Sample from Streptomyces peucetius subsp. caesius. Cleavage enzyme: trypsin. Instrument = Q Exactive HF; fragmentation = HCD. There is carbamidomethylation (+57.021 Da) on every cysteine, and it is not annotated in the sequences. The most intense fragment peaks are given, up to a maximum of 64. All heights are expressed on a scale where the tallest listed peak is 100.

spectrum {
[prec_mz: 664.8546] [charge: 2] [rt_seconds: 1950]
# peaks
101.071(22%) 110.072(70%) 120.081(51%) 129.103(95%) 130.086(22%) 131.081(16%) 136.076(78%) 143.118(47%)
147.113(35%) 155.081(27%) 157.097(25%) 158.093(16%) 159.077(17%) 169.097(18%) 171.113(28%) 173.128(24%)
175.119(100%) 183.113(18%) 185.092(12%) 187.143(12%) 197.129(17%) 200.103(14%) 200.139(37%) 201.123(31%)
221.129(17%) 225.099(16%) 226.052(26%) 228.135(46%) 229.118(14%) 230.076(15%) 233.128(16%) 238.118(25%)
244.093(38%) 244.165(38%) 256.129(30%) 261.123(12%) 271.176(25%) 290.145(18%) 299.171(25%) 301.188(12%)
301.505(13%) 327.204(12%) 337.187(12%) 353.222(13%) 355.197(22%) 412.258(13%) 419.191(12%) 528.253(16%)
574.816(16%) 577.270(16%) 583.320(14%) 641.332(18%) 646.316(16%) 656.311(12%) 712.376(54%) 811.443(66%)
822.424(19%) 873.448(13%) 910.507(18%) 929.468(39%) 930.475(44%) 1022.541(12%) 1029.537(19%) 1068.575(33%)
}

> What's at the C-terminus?
Arginine (R).

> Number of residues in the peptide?
12 residues in total.

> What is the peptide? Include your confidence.
YPGTVVAITHDR [firm]

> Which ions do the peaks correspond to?
y1: 175.119
imm Y: 136.076
imm H: 110.072
y7: 811.443
y6: 712.376
y10: 1068.575
internal PGT: 256.129
internal PGT-H2O: 238.118
internal PGTV: 355.197
y2: 290.145
y8: 910.507
y5: 641.332
y1-NH3: 158.093
y4: 528.253
a2: 233.128
y11²⁺: 583.320
b4: 419.191
b2: 261.123

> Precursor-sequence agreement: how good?
Since the calculated m/z is 664.8515, the error works out to +4.7 ppm.

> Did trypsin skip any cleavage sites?
Missed cleavages: none.

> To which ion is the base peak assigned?
The ion y1 accounts for m/z 175.119: the last residue (R), charge 1+.